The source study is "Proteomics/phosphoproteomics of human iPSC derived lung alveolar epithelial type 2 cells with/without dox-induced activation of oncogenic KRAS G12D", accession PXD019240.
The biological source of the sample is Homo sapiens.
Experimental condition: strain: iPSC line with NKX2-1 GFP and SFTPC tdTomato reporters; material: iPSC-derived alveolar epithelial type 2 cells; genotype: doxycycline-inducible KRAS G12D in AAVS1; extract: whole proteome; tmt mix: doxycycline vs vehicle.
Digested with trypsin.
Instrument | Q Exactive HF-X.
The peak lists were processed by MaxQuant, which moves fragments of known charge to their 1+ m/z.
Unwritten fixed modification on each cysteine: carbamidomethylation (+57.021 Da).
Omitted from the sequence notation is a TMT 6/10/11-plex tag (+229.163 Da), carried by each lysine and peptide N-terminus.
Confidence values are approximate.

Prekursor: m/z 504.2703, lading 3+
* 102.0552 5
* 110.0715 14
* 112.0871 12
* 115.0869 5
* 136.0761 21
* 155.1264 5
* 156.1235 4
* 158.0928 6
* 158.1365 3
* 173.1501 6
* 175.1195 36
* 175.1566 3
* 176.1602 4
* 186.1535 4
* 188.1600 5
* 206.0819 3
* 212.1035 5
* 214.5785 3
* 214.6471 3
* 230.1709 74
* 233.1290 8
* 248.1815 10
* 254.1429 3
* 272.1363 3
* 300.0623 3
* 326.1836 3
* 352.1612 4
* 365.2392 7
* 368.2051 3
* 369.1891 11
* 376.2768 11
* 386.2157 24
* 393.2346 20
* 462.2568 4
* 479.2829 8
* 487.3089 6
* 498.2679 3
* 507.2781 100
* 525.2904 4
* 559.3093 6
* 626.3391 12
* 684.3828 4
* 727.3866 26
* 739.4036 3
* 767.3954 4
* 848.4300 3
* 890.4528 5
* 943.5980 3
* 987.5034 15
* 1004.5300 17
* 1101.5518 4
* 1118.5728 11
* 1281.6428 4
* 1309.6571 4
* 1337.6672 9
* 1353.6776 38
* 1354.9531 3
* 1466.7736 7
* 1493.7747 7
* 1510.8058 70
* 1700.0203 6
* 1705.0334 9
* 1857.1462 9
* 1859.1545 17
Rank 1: YNPYTTRPNR (prob. 99%)
PTMs: only the fixed ones
Calculated monoisotopic mass: 1509.7891 Da
Error: -0.0 ppm
Explained intensity: 67%
Protein: Nuclear RNA export factor 1 (NXF1, Q9UBU9)
Residues: 72-81
Precursor neutral mass: 1509.789 Da
Stretches of unproven order: P3-Y4, T5-R7, P8-N9
What each peak is: 112.0871 imm(R-NH3) | 136.0761 imm(Y) | 158.0928 y1-NH3 | 175.1195 y1 | 212.1035 int NP | 230.1709 whole tag | 272.1363 y2-NH3 | 365.2392 a1 | 368.2051 y3-H2O | 369.1891 y3-NH3 | 386.2157 y3 | 393.2346 b1 | 479.2829 a2 | 498.2679 prec-H2O+++ | 507.2781 b2 | 525.2904 y4-NH3 | 626.3391 y5-NH3 | 727.3866 y6-NH3 | 739.4036 a4 | 767.3954 b4 | 890.4528 y7-NH3 | 987.5034 y8-NH3 | 1004.5300 y8 | 1101.5518 y9-NH3 | 1118.5728 y9 | 1510.8058 prec